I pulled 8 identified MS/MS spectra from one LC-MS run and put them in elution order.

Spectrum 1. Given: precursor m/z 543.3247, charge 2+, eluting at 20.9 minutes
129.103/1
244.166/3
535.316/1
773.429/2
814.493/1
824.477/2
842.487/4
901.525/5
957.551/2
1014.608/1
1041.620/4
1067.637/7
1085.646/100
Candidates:
1. ALKTRGNTPK, probable
PTMs: none; Intensity explained: 90%; Cleavages seen: 4 of 9; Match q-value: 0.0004; Protein: Nucleolar protein 56 (NOP56, O00567)
Peaks accounted for:
- y1-H2O, 129.103
- y2, 244.166
- y7, 773.429
- a8, 814.493
- b8-H2O, 824.477
- b8, 842.487
- y8, 901.525
- y9, 1014.608
- precursor, 1085.646

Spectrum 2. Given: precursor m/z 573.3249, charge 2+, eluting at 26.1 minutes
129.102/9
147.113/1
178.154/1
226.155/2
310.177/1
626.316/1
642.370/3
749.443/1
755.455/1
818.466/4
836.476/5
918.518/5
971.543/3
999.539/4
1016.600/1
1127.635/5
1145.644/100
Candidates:
1. RIIHGTASYK, probable
PTMs: none; Intensity explained: 88%; Cleavages seen: 4 of 9; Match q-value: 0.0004; Protein: Ensconsin (MAP7, Q14244)
Peaks accounted for:
- y1-H2O, 129.102
- y1, 147.113
- y2, 310.177
- y6, 626.316
- b7, 749.443
- b8-H2O, 818.466
- b8, 836.476
- a9, 971.543
- b9, 999.539
- precursor, 1145.644

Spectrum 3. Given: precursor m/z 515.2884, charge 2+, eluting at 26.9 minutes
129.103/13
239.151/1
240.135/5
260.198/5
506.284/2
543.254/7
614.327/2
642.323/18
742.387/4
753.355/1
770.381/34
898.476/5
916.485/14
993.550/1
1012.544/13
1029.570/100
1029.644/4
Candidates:
1. REQEVQKI, confident
PTMs: none; Intensity explained: 78%; Cleavages seen: 4 of 7; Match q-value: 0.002; Protein: Periplakin (PPL, O60437)
Peaks accounted for:
- y2, 260.198
- precursor-H2O^2, 506.284
- b4, 543.254
- a5, 614.327
- b5, 642.323
- a6, 742.387
- b6-NH3, 753.355
- b6, 770.381
- b7, 898.476
- precursor, 1029.570

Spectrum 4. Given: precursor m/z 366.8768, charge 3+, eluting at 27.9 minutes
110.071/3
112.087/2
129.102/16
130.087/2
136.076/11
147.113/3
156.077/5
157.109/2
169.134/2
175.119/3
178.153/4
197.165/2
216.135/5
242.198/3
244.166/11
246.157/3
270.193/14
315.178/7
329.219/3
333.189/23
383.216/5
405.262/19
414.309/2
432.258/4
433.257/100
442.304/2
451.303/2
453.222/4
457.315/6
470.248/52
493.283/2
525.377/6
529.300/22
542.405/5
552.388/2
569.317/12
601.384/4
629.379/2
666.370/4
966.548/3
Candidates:
1. RLYPVSARH, confident
PTMs: none; Intensity explained: 65%; Cleavages seen: 6 of 8; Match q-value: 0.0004; Protein: V-type proton ATPase subunit S1 (ATP6AP1, Q15904)
Peaks accounted for:
- imm. H, 110.071
- imm. R-NH3, 112.087
- imm. Y, 136.076
- y1, 156.077
- a2, 242.198
- b2, 270.193
- internal-SAR, 315.178
- y3, 383.216
- a3, 405.262
- b3, 433.257
- y4-NH3, 453.222
- y4, 470.248
- y5, 569.317
- a5, 601.384
- b5, 629.379
- y6, 666.370

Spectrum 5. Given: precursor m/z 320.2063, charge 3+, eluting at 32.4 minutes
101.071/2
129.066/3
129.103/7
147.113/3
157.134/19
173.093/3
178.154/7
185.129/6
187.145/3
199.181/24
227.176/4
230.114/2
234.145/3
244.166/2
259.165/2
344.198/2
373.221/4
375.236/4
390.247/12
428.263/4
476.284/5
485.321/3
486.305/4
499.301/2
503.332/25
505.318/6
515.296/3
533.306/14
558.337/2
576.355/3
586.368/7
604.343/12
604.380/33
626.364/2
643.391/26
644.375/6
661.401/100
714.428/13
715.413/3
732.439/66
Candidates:
1. LLAGTIRSK, confident
PTMs: none; Intensity explained: 84%; Cleavages seen: 7 of 8; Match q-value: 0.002
Peaks accounted for:
- internal-AG-CO, 101.071
- internal-AG, 129.066
- y1-H2O, 129.103
- y1, 147.113
- internal-LA-CO, 157.134
- internal-LA, 185.129
- a2, 199.181
- b2, 227.176
- internal-AGT, 230.114
- y2, 234.145
- y3-NH3, 373.221
- y3, 390.247
- internal-GTIR, 428.263
- y4-H2O, 485.321
- y4-NH3, 486.305
- y4, 503.332
- y5-H2O, 586.368
- y5, 604.380
- y6-H2O, 643.391
- y6-NH3, 644.375
- y6, 661.401
- y7-H2O, 714.428
- y7-NH3, 715.413
- y7, 732.439

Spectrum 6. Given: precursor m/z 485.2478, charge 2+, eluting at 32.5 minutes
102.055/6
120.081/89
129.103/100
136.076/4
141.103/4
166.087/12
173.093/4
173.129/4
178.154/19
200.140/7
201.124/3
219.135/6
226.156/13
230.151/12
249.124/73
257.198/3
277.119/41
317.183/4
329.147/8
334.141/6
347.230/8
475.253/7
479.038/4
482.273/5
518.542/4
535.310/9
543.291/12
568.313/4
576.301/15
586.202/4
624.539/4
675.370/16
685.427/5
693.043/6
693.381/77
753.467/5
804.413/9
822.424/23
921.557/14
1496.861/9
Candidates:
1. FEGTSTKTV, confident
PTMs: none; Intensity explained: 58%; Cleavages seen: 6 of 8; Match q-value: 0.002; Protein: Neuronal acetylcholine receptor subunit alpha-5 (CHRNA5, P30532)
Peaks accounted for:
- imm. E, 102.055
- imm. F, 120.081
- y2-H2O, 201.124
- y2, 219.135
- internal-TK, 230.151
- a2, 249.124
- b2, 277.119
- internal-STK, 317.183
- b3, 334.141
- y3, 347.230
- y5, 535.310
- y7-H2O, 675.370
- y7, 693.381
- y8-H2O, 804.413
- y8, 822.424

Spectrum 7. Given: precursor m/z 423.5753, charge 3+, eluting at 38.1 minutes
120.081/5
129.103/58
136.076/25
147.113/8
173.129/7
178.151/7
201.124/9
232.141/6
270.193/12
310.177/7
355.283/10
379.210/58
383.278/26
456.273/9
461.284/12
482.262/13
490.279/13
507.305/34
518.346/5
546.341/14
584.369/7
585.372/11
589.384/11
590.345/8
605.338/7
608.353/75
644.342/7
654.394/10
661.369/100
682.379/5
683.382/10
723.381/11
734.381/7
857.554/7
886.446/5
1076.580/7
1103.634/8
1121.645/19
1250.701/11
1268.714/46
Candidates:
1. RLIYDTKGRF, confident
PTMs: none; Intensity explained: 65%; Cleavages seen: 7 of 9; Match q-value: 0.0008; Protein: Small ribosomal subunit protein eS4, X isoform (RPS4X, P62701)
Peaks accounted for:
- imm. F, 120.081
- imm. Y, 136.076
- b2, 270.193
- a3, 355.283
- y3, 379.210
- b3, 383.278
- y4-NH3, 490.279
- y4, 507.305
- a4, 518.346
- b4, 546.341
- y5-H2O, 590.345
- y5, 608.353
- b5-NH3, 644.342
- b5, 661.369
- y6, 723.381
- y7, 886.446
- b9, 1103.634
- precursor, 1268.714

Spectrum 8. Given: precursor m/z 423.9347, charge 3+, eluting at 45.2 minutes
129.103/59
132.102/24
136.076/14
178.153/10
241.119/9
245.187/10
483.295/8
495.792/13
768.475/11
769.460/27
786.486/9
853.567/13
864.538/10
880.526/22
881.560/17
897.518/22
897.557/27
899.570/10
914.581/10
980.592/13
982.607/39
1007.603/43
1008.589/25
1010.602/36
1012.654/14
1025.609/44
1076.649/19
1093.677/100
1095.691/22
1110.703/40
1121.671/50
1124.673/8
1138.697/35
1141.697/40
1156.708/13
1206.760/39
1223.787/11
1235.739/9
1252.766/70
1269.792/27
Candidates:
1. KEIERLKQLI, confident
PTMs: none; Intensity explained: 46%; Cleavages seen: 7 of 9; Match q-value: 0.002; Protein: Desmoplakin (DSP, P15924)
Peaks accounted for:
- y1, 132.102
- b2-NH3, 241.119
- y2, 245.187
- b6, 769.460
- b7-NH3, 880.526
- y7-H2O, 881.560
- b7, 897.557
- y7, 899.570
- b8-H2O, 1007.603
- b8-NH3, 1008.589
- y8, 1012.654
- b8, 1025.609
- a9, 1110.703
- b9-NH3, 1121.671
- y9-NH3, 1124.673
- b9, 1138.697
- y9, 1141.697
- precursor, 1269.792

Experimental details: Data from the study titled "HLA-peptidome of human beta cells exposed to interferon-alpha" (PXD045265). Species of origin: Homo sapiens. Immunopeptidomics of the human ECN90 beta-cell line, resting or exposed to interferon-alpha, to see how the cytokine changes the HLA class I peptide repertoire. Only interferon-alpha-treated runs are present in this subset, with biological replicates split into odd and even HPLC fractions. Conditions of this sample: strain: ECN90 beta-cell line; material: pancreatic beta cells; treatment: interferon-alpha; fraction: even HPLC fractions pool. Data were acquired on peptides that had not been treated with a protease. Note that the instrument was Q Exactive HF.